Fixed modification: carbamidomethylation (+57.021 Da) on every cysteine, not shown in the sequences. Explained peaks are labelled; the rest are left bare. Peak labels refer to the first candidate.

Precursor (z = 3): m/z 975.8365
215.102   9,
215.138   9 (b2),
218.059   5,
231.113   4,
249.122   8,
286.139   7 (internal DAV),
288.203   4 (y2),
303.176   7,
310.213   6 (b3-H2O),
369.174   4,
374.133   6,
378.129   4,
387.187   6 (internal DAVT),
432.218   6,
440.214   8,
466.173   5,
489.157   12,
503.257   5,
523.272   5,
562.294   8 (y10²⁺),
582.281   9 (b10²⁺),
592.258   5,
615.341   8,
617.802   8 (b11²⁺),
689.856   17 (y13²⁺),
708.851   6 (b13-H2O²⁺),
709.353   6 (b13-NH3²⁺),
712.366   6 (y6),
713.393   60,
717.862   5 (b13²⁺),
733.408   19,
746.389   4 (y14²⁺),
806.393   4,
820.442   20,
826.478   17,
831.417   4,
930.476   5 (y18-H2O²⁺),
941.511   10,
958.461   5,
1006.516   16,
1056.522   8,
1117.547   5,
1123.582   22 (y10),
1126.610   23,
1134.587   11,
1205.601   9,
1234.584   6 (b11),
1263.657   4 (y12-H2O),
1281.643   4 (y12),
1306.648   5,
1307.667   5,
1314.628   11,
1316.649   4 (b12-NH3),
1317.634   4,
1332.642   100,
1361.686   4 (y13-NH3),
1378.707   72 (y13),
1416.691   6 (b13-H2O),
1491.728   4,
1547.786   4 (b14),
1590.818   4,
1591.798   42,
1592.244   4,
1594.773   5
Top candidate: ITISKNDFEDAVTIPSAPTNVHASEIR [0.90]
Modifications: none; Formula: C127H205N35O44; Monoisotopic mass: 2924.4880 Da; Mass error: -0.1 ppm; Source protein: Myomesin-3 (Myom3, A2ABU4); Position in protein: 488-514

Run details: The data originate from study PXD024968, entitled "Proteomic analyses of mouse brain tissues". In terms of species, the sample is from Mus musculus. The study examines brain proteome changes in a creatine transporter (Slc6a8) knockout mouse model of creatine transporter deficiency and the effect of intranasal dodecyl creatine ester treatment. Label-free proteomics was done on cortex, hippocampus, cerebellum, brain stem and muscle from wild-type, vehicle-treated knockout and treated knockout mice (8 per group). This run set holds vehicle-treated knockout and wild-type mice. Proteolysis was carried out with trypsin. Instrument: Q Exactive HF, HCD.